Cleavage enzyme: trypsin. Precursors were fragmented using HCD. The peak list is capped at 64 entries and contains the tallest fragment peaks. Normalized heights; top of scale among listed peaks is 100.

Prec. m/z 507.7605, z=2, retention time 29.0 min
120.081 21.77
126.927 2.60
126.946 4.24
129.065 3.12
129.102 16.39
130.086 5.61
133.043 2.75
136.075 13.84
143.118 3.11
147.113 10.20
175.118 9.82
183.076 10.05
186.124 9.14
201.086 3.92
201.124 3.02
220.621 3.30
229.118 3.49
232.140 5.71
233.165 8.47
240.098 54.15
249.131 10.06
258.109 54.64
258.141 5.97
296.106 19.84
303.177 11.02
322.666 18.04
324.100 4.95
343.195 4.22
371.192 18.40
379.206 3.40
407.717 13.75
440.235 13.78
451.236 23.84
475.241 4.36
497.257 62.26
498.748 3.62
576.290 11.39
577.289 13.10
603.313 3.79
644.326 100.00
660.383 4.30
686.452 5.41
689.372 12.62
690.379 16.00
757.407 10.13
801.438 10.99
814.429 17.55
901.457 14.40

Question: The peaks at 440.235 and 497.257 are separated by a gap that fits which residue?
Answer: It works out to 57.022, which fits glycine (G) (residue mass 57.021).

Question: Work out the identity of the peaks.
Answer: 175.118 -> y1 | 232.140 -> y2 | 303.177 -> y3 | 440.235 -> y4 | 497.257 -> y5 | 249.131 -> y5++ | 644.326 -> y6 | 322.666 -> y6++ | 757.407 -> y7 | 379.206 -> y7++ | 814.429 -> y8 | 407.717 -> y8++ | 901.457 -> y9 | 451.236 -> y9++ | 201.086 -> b2 | 258.109 -> b3 | 371.192 -> b4 | 183.076 -> b2-H2O | 240.098 -> b3-H2O | 343.195 -> a4 | 498.748 -> precursor-H2O++ | 129.065 -> int(AG) | 120.081 -> immonium F

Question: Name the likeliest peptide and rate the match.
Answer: (ac)-ASGLFGHAGR - very strong, 99%

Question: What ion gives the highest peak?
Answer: m/z 644.326 = y6; the last 6 residues (FGHAGR), charge 1+.

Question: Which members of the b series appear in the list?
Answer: b2, b3 and b4.

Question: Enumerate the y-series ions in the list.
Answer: y1, y2, y3, y4, y5, y6, y7, y8 and y9.

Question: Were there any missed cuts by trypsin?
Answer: No missed sites.